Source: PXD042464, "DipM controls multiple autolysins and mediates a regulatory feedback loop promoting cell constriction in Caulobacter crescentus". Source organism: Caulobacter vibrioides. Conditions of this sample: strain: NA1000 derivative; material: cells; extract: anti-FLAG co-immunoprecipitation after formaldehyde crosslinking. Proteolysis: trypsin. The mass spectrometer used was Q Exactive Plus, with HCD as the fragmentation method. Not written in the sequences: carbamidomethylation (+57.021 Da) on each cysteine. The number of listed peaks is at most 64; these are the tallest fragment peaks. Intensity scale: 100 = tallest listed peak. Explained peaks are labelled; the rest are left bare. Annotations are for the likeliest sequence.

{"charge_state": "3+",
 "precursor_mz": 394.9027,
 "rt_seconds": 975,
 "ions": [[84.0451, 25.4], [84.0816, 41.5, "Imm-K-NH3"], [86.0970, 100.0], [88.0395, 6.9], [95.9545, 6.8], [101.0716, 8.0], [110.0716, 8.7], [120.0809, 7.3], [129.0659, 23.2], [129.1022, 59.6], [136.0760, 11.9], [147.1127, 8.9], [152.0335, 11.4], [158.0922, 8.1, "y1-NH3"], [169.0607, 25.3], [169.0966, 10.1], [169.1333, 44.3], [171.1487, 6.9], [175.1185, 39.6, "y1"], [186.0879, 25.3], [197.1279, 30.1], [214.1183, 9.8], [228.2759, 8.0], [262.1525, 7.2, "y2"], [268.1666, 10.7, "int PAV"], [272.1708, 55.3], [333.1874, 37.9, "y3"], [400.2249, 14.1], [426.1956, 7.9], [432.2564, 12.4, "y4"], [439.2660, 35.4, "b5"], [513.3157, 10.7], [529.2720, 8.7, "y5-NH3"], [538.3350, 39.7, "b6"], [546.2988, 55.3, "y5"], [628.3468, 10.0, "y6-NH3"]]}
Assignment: KAAPAVVNVASR - 0.99
Modified residues: none
Calculated mass: 1181.6881 Da
Precursor error: -1.5 ppm
Share of listed intensity explained: 37%
Cleavages seen: 7 of 11
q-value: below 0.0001
Organism: Caulobacter vibrioides
Stretches of unproven order: K1-A5